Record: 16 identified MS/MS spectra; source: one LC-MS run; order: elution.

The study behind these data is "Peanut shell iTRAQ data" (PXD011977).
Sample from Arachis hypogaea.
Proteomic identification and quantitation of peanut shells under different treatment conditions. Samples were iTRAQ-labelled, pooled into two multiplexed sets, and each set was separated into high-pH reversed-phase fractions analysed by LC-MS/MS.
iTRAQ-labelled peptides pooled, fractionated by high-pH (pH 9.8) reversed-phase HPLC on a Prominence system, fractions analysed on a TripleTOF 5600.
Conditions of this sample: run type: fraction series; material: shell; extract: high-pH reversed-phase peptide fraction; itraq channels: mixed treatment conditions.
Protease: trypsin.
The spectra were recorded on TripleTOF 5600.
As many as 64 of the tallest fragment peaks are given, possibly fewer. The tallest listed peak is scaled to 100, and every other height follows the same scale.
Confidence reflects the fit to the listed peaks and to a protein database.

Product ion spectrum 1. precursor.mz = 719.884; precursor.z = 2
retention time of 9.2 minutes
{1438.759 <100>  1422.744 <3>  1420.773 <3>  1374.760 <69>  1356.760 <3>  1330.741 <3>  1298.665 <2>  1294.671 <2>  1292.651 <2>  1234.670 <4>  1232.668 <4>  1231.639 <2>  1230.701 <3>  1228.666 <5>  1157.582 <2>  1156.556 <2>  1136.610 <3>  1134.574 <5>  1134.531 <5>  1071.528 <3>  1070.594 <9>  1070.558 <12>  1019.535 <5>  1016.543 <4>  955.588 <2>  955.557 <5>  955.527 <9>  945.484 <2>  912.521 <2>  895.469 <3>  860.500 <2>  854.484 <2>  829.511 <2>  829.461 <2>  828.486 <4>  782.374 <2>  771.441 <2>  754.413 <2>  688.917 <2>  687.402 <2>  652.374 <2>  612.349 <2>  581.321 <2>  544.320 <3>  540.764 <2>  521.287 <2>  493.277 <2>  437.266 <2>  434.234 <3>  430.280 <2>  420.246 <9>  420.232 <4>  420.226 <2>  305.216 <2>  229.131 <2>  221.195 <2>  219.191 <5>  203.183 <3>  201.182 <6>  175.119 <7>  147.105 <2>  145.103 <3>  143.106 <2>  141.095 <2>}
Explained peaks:
175.12  y1 +R
430.28  y4 +ALA
544.32  y5 +N
771.44  y7 +NI
1019.54  y9 +TM(+15.99)
420.25  b1 +(+304.21)-D
521.29  b2 +T
782.37  b4 +M(+15.99)N
229.13  y2-NH3
754.41  y7-NH3
854.48  y8-CH4SO
1438.76  precursor
305.22  tag ion
Candidate peptides: {"(+304.21)-DTM(+15.99)NINALAR": 0.90}
PTMs: an iTRAQ 8-plex tag on the N-terminus and oxidation on M3
Bond coverage: 7 of 9
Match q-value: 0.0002
Residues the ladder does not order: A7-A9

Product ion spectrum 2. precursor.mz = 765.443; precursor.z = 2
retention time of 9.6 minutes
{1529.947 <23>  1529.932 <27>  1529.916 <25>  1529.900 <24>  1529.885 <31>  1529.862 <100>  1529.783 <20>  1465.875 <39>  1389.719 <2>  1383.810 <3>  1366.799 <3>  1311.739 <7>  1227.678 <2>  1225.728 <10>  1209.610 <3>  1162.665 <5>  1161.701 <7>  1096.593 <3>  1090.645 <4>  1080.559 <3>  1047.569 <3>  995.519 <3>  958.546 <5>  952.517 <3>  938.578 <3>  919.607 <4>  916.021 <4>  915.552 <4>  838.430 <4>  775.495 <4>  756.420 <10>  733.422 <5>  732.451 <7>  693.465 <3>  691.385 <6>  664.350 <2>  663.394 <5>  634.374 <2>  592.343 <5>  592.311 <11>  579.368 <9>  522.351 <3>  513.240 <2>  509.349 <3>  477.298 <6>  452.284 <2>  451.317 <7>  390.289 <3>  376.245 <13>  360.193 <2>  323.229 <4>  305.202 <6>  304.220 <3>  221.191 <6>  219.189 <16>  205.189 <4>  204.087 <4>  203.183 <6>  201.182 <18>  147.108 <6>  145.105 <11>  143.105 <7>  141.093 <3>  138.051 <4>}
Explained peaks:
451.32  y1 +K(+304.21)
579.37  y3 +AG
938.58  y6 +VM(+15.99)I
376.25  b1 +(+304.21)-A
477.30  b2 +T
691.39  b4 +DV
838.43  b5 +M(+15.99)
775.50  y5-CH4SO
1090.65  y8-CH4SO
958.55  b7-CH4SO
663.39  a4
1529.89  precursor
Candidate peptides: {"(+304.21)-ATDVM(+15.99)IAGK(+304.21)": 0.90}
PTMs: an iTRAQ 8-plex tag on the N-terminus, oxidation on M5 and an iTRAQ 8-plex tag on K9
Bond coverage: 7 of 8
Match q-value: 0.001
Residues the ladder does not order: A7-G8

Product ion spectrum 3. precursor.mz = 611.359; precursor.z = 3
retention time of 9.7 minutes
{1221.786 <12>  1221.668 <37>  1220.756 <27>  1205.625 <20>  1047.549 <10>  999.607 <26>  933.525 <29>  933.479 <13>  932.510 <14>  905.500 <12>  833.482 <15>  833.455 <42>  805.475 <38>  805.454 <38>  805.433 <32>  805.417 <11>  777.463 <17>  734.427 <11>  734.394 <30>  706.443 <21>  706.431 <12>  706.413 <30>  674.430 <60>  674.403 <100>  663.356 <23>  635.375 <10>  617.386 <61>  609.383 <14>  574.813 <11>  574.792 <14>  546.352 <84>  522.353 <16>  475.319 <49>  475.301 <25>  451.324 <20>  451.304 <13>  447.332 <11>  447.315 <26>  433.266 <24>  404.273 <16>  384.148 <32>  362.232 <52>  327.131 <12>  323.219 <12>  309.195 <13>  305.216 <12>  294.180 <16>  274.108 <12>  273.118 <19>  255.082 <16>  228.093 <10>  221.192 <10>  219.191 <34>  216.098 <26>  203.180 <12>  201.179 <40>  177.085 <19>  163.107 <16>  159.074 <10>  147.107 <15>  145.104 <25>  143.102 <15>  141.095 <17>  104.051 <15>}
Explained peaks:
522.35  y2 +AK(+304.21)
609.38  y3 +S
706.44  y4 +P
999.61  y7 +PPV
433.27  b1 +(+304.21)-Q
663.36  b3 +TE
734.39  b4 +A
833.46  b5 +V
Candidate peptides: {"(+304.21)-QTEAVPPVPSAK(+304.21)": 0.90}
PTMs: an iTRAQ 8-plex tag on the N-terminus and an iTRAQ 8-plex tag on K12
Bond coverage: 7 of 11
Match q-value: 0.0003
Residues the ladder does not order: T2-E3, P6-V8, A11-K12

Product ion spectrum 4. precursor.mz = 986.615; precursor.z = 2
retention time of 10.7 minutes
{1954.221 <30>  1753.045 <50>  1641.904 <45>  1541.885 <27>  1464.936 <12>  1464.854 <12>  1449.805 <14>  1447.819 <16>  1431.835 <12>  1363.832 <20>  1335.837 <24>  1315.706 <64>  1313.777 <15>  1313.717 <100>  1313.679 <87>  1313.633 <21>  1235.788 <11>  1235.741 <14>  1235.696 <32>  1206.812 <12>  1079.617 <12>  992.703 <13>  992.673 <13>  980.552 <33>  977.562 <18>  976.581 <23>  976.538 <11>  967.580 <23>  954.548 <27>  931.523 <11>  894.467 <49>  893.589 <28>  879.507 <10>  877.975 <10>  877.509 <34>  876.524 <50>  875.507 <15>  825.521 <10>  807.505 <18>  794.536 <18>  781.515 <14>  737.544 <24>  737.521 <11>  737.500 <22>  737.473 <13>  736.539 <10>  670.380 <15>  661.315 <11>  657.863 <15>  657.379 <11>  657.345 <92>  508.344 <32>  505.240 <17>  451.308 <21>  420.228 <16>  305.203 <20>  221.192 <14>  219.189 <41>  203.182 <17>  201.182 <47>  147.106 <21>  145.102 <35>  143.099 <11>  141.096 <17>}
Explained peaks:
508.34  y2 +GK(+304.21)
879.51  y5 +LEE
980.55  y6 +T
1079.62  y7 +V
1235.70  y9 +GV
737.52  b1 +(+304.21)-K(+304.21)
794.54  b2 +G
893.59  b3 +V
992.67  b4 +V
1206.81  b6 +TL
1335.84  b7 +E
Candidate peptides: {"(+304.21)-K(+304.21)GVVTLEEGK(+304.21)": 0.90}
PTMs: an iTRAQ 8-plex tag on the N-terminus, an iTRAQ 8-plex tag on K1 and an iTRAQ 8-plex tag on K10
Bond coverage: 8 of 9
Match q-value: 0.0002
Residues the ladder does not order: G9-K10

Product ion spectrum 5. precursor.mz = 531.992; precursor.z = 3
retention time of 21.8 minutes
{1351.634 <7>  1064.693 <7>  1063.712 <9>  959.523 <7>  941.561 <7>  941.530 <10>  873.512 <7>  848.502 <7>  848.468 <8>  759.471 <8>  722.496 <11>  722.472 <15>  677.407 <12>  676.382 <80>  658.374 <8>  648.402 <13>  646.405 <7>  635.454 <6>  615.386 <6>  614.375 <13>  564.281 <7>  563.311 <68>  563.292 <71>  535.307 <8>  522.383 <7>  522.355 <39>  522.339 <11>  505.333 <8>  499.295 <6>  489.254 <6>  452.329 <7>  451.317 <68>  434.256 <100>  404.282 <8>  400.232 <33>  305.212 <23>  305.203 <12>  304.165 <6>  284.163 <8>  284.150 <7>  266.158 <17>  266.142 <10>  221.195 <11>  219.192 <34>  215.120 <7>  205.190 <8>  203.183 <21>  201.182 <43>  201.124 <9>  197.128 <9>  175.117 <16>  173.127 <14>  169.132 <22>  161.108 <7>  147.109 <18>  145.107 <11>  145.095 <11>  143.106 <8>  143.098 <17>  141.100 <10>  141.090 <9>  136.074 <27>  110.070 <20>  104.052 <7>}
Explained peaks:
451.32  y1 +K(+304.21)
522.36  y2 +A
722.47  y4 +SL
434.26  b1 +(+304.21)-E
563.29  b2 +E
676.38  b3 +L
959.52  b6 +PVS
505.33  y2-NH3
658.37  b3-H2O
941.53  b6-H2O
535.31  a2
284.16  PVS internal
305.21  tag ion
Candidate peptides: {"(+304.21)-EELPVSLAK(+304.21)": 0.99}
PTMs: an iTRAQ 8-plex tag on the N-terminus and an iTRAQ 8-plex tag on K9
Bond coverage: 7 of 8
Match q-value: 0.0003
Residues the ladder does not order: P4-V5

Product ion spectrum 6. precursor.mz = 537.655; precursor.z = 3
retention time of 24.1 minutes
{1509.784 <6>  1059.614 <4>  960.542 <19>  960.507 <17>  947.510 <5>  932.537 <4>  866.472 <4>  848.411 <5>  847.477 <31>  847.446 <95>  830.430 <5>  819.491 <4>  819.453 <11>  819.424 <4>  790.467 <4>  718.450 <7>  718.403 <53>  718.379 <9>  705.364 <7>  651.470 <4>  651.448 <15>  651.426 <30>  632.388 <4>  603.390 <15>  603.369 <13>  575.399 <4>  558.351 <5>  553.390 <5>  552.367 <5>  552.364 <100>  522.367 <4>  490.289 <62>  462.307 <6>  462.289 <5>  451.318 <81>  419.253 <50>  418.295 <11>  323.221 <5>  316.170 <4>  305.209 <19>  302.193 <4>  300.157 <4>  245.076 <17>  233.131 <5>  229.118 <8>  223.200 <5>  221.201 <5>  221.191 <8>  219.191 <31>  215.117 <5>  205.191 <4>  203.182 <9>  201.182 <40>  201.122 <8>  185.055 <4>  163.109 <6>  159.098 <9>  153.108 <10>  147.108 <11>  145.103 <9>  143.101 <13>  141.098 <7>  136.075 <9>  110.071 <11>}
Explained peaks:
451.32  y1 +K(+304.21)
552.37  y2 +T
651.43  y3 +V
419.25  b1 +(+304.21)-N
490.29  b2 +A
603.37  b3 +I
718.40  b4 +D
847.45  b5 +E
960.54  b6 +L
1059.61  b7 +V
830.43  b5-NH3
462.29  a2
819.45  a5
932.54  a6
201.12  VT internal
229.12  ID internal
245.08  DE internal
300.16  AID internal
Candidate peptides: {"(+304.21)-NAIDELVTK(+304.21)": 0.99}
PTMs: an iTRAQ 8-plex tag on the N-terminus and an iTRAQ 8-plex tag on K9
Bond coverage: 8 of 8
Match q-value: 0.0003
Residues the ladder does not order: none

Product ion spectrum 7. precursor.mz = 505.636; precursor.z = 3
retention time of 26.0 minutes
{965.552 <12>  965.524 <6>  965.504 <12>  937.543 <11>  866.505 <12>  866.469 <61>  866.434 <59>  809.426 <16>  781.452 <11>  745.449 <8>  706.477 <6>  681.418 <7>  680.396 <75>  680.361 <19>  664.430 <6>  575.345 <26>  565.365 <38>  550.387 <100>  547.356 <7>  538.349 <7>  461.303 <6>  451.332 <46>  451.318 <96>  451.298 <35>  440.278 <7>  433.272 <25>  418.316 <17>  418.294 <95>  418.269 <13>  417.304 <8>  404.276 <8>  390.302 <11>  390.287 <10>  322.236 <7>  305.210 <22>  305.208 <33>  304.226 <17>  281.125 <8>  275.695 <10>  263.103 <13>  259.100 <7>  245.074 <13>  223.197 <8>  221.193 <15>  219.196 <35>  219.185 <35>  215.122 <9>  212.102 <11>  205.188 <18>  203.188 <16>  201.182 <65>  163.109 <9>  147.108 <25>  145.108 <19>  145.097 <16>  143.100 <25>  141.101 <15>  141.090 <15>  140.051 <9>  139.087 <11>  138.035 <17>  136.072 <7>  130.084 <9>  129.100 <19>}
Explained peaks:
451.32  y1 +K(+304.21)
550.39  y2 +V
275.70  y2^2
706.48  y4 +GV
418.27  y5^2 +E
418.29  b1 +(+304.21)-L
565.37  b2 +F
680.40  b3 +D
809.43  b4 +E
866.47  b5 +G
965.52  b6 +V
547.36  b2-H2O
390.30  a1
Candidate peptides: {"(+304.21)-LFDEGVVK(+304.21)": 0.99}
PTMs: an iTRAQ 8-plex tag on the N-terminus and an iTRAQ 8-plex tag on K8
Bond coverage: 7 of 7
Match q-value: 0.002
Residues the ladder does not order: none

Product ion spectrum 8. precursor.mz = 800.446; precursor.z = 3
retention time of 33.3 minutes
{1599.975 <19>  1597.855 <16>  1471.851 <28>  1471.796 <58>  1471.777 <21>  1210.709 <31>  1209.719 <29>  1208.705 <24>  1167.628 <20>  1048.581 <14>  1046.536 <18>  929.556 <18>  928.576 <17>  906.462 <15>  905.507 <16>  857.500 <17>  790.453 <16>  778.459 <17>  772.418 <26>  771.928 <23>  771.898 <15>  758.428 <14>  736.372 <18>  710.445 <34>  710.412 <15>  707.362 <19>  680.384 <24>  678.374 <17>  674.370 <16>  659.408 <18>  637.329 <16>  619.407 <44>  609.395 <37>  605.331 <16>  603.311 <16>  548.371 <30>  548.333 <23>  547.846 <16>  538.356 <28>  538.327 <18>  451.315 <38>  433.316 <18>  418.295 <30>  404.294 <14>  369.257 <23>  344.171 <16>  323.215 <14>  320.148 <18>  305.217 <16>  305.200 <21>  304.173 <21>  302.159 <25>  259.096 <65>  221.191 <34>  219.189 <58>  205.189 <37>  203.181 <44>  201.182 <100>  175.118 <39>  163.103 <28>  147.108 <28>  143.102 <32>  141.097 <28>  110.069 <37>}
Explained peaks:
451.32  y1 +K(+304.21)
538.36  y2 +S
609.40  y3 +A
305.20  y3^2
710.45  y4 +T
857.50  y5 +F
369.26  b1^2 +(+304.21)-K(+304.21)
547.85  b4^2 +LED
1209.72  b5 +D
1471.80  b7 +FD
771.93  b8^2 +A
305.22  tag ion
Candidate peptides: {"(+304.21)-K(+304.21)LEDDFDAFTASK(+304.21)": 0.99}
PTMs: an iTRAQ 8-plex tag on the N-terminus, an iTRAQ 8-plex tag on K1 and an iTRAQ 8-plex tag on K13
Bond coverage: 9 of 12
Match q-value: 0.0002
Residues the ladder does not order: L2-D4, F6-D7

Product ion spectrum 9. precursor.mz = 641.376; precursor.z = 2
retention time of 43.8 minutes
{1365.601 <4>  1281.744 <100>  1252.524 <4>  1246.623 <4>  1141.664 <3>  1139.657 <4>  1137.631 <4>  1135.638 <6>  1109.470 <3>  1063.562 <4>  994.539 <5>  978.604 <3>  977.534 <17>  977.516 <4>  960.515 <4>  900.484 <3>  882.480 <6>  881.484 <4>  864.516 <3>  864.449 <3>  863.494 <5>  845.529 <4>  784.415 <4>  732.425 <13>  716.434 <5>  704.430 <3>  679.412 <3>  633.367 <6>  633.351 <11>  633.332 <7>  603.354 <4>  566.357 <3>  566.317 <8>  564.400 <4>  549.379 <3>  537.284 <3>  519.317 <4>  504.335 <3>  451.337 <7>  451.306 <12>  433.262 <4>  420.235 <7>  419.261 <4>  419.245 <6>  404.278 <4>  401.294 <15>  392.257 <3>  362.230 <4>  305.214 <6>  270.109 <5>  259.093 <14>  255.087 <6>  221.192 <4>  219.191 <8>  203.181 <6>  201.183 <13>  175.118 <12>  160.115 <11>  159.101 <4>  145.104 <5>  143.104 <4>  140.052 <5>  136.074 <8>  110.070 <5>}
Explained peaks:
175.12  y1 +R
401.29  y3 +LI
603.35  y5 +SD
716.43  y6 +L
863.49  y7 +F
419.26  b1 +(+304.21)-N
566.32  b2 +F
679.41  b3 +L
881.48  b5 +SD
994.54  b6 +L
864.45  b5-NH3
977.52  b6-NH3
305.21  tag ion
Candidate peptides: {"(+304.21)-NFLSDLIR": 0.99}
PTMs: an iTRAQ 8-plex tag on the N-terminus
Bond coverage: 6 of 7
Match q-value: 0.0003
Residues the ladder does not order: S4-D5

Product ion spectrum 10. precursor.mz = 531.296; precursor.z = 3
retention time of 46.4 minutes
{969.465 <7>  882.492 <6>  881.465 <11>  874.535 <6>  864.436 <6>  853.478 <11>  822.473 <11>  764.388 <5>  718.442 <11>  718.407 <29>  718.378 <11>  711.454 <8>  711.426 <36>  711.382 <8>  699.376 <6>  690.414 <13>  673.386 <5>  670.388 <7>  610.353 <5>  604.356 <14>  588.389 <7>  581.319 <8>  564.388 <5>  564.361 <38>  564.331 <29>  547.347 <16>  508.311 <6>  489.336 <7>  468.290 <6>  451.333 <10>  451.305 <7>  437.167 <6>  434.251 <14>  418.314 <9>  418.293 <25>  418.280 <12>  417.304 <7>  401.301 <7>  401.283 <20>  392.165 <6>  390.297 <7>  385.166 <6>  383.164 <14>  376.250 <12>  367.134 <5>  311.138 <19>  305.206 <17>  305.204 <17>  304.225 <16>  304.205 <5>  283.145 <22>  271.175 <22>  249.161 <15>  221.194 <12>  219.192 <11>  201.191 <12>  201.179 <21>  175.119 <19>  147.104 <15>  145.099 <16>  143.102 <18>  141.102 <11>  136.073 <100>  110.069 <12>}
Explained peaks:
175.12  y1 +R
401.28  y3 +IL
564.36  y4 +Y
711.43  y5 +F
418.29  b1 +(+304.21)-L
547.35  b2 +E
604.36  b3 +G
718.41  b4 +N
881.47  b5 +Y
271.18  y2-NH3
864.44  b5-NH3
390.30  a1
690.41  a4
853.48  a5
136.07  immonium Y
Candidate peptides: {"(+304.21)-LEGNYFYILR": 0.99}
PTMs: an iTRAQ 8-plex tag on the N-terminus
Bond coverage: 8 of 9
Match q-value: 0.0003
Residues the ladder does not order: none

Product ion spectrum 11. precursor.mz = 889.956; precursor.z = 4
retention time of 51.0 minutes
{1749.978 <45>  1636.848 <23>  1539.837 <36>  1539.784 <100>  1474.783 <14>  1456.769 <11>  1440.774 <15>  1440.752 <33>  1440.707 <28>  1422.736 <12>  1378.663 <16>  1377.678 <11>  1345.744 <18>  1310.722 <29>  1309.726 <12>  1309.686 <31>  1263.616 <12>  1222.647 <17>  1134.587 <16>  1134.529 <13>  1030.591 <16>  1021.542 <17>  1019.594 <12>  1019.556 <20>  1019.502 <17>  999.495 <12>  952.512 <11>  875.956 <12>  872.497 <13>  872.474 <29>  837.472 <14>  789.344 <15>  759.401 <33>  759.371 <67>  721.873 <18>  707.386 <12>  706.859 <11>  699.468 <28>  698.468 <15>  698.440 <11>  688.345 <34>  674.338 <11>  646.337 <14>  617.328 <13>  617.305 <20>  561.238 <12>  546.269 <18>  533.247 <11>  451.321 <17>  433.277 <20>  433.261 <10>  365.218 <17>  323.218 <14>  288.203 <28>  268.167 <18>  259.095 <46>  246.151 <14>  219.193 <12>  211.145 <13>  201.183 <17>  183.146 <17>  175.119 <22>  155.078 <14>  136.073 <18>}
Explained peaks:
175.12  y1 +R
617.31  y5
688.35  y6 +A
759.37  y7 +A
872.47  y8 +I
433.28  b1 +(+304.21)-Q
1222.65  b7
1309.69  b8 +S
1440.71  b9 +M
1539.78  b10 +V
1636.85  b11 +P
952.51  b14^2 +LPG
646.34  b8-H2O^2
1422.74  b9-H2O
268.17  LPG internal
365.22  PLPG internal
136.07  immonium Y
Candidate peptides: {"(+304.21)-QLRPYMESMVPLPGIYDQDFIAANQEAR": 0.90}
PTMs: an iTRAQ 8-plex tag on the N-terminus
Bond coverage: 12 of 27
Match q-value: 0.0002
Residues the ladder does not order: L2-E7, L12-G14, I15-F20, N24-A27

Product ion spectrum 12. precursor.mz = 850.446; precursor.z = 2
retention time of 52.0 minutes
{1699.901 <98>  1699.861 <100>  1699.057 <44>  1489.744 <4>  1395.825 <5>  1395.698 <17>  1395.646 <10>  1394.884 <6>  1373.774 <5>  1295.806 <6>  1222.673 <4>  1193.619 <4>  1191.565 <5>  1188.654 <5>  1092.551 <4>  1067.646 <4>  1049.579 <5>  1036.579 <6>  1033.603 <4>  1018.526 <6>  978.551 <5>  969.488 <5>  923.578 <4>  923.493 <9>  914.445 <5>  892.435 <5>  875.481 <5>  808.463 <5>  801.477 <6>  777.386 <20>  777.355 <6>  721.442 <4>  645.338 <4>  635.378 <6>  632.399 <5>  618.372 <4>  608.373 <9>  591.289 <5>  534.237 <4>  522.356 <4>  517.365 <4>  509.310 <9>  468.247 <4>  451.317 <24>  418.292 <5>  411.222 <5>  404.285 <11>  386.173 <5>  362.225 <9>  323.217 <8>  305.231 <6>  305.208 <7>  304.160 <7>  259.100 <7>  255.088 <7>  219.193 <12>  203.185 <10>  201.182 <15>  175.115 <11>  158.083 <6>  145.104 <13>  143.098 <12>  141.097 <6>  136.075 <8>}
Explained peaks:
175.12  y1 +R
591.29  y5
777.39  y6 +W
1191.57  y10
362.23  b1 +(+304.21)-G
509.31  b2 +F
608.37  b3 +V
721.44  b4 +I
923.49  b6 +SD
1699.86  precursor
Candidate peptides: {"(+304.21)-GFVISDWMGIDR": 0.90}
PTMs: an iTRAQ 8-plex tag on the N-terminus
Bond coverage: 7 of 11
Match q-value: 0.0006
Residues the ladder does not order: S5-D6, M8-D11

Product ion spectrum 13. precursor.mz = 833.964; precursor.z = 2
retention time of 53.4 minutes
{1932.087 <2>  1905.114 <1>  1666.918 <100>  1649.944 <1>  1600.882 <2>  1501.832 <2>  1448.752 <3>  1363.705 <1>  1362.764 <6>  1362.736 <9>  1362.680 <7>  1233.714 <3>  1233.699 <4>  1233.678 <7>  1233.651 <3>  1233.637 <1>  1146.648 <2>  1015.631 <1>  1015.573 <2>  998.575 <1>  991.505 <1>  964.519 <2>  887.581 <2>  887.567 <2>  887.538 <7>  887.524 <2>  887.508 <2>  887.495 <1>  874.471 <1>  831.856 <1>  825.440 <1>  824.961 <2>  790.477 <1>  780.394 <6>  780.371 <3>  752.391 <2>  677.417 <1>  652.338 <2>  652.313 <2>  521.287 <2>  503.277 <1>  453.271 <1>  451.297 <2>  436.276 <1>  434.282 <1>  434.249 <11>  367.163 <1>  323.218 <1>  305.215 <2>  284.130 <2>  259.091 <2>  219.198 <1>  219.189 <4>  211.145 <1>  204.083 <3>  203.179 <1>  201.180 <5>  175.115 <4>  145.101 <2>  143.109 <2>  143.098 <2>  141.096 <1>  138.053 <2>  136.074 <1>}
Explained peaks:
175.12  y1 +R
790.48  y6
887.54  y7 +P
1146.65  y9 +MQ
1233.68  y10 +S
434.25  b1 +(+304.21)-E
521.29  b2 +S
652.34  b3 +M
780.39  b4 +Q
998.58  y8-NH3
503.28  b2-H2O
1362.68  b9-NH3
752.39  a4
824.96  precursor-H2O^2
825.44  precursor-NH3^2
1666.92  precursor
453.27  PLLE internal
305.22  tag ion
Candidate peptides: {"(+304.21)-ESMQPLLEFLR": 0.99}
PTMs: an iTRAQ 8-plex tag on the N-terminus
Bond coverage: 6 of 10
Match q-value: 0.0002
Residues the ladder does not order: L6-L10

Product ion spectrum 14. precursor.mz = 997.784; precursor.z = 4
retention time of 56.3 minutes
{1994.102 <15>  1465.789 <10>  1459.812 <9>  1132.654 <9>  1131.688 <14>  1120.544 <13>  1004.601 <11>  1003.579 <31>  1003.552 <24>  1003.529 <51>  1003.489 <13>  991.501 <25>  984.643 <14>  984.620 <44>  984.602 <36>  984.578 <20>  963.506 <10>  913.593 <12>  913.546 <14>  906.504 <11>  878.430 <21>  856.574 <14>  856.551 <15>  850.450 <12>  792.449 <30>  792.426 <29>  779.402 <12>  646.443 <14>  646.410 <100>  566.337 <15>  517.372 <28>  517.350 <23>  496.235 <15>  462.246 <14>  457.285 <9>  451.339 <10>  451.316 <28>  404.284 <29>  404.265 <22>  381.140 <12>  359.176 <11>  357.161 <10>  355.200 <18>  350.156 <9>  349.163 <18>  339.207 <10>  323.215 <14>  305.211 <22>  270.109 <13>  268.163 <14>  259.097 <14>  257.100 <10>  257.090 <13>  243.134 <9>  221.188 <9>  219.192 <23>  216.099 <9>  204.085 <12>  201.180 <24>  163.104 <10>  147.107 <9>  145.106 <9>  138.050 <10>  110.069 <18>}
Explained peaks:
451.32  y1 +K(+304.21)
566.34  y2 +D
792.45  y4 +PE
906.50  y5 +N
1003.53  y6 +P
404.28  b1 +(+304.21)-V
517.37  b2 +L
646.41  b3 +E
856.55  b5 +PL
984.60  b7 +GA
1131.69  b8 +F
1459.81  b12-H2O
270.11  PDG internal
339.21  PLGA internal
349.16  PNH internal
359.18  FPN internal
462.25  PNHI internal
496.24  FPNH internal
110.07  immonium H
Candidate peptides: {"(+304.21)-VLEPLGAFTTGSQFLEPDGLFPNHIPNPEDK(+304.21)": 0.90}
PTMs: an iTRAQ 8-plex tag on the N-terminus and an iTRAQ 8-plex tag on K31
Bond coverage: 11 of 30
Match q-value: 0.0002
Residues the ladder does not order: P4-L5, G6-A7, T9-I25, P28-E29

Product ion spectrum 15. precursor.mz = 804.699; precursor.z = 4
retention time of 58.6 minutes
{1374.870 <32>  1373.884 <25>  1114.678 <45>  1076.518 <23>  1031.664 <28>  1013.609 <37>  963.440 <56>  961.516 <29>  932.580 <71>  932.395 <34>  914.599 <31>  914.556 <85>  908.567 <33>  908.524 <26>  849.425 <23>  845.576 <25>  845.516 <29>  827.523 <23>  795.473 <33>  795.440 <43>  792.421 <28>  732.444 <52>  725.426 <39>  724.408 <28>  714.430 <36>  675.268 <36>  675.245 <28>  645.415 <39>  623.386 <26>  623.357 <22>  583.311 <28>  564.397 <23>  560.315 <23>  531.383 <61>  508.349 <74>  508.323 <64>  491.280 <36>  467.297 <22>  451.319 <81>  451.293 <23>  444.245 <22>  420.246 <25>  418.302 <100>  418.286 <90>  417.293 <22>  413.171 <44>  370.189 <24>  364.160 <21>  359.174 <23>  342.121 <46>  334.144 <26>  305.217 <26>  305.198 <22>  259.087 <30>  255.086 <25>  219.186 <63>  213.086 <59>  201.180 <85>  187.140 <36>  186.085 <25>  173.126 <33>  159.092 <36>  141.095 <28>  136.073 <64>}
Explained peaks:
451.32  y1 +K(+304.21)
508.35  y2 +G
623.36  y3 +D
724.41  y4 +T
795.44  y5 +A
908.52  y6 +L
418.30  b1 +(+304.21)-I
531.38  b2 +I
645.42  b4 +GG
732.44  b5 +S
845.52  b6 +L
932.58  b7 +S
714.43  b5-H2O
827.52  b6-H2O
914.56  b7-H2O
1013.61  b8-H2O
1114.68  b9-H2O
Candidate peptides: {"(+304.21)-IIGGSLSVTLQPDEAFDFILATDGK(+304.21)": 0.90}
PTMs: an iTRAQ 8-plex tag on the N-terminus and an iTRAQ 8-plex tag on K25
Bond coverage: 12 of 24
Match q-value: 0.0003
Residues the ladder does not order: V8-I19

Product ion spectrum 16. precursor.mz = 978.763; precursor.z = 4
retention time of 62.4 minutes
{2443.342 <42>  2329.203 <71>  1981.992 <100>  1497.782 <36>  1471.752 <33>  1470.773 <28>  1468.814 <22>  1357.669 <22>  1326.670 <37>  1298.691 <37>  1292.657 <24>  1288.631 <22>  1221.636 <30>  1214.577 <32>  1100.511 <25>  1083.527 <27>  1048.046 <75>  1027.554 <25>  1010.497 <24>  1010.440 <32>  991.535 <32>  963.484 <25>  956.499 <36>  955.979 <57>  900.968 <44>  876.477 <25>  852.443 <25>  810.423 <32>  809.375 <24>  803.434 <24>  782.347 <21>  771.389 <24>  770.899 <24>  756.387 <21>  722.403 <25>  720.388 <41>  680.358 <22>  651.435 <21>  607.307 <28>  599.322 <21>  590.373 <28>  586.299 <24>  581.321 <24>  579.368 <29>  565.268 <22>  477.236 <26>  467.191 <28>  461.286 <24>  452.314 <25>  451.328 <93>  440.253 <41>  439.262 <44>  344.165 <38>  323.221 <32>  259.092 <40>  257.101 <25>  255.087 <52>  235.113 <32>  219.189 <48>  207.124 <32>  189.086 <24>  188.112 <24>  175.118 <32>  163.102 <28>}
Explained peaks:
175.12  y1 +R
809.38  y7
1010.44  y9 +NS
770.90  b10^2
955.98  b13^2 +IQE
1981.99  b14 +A
1048.05  b15^2 +I
2329.20  b17 +PH
1221.64  b18^2 +L
852.44  b19^3 +L
477.24  y4-NH3
461.29  IPHL internal
Candidate peptides: {"(+304.21)-LESTYEIREDIQEAIPHLLAYINSEGETAFR": 0.90}
PTMs: an iTRAQ 8-plex tag on the N-terminus
Bond coverage: 10 of 30
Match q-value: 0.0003
Residues the ladder does not order: L1-D10, I11-E13, P16-H17, A20-I22, N23-S24, E25-F30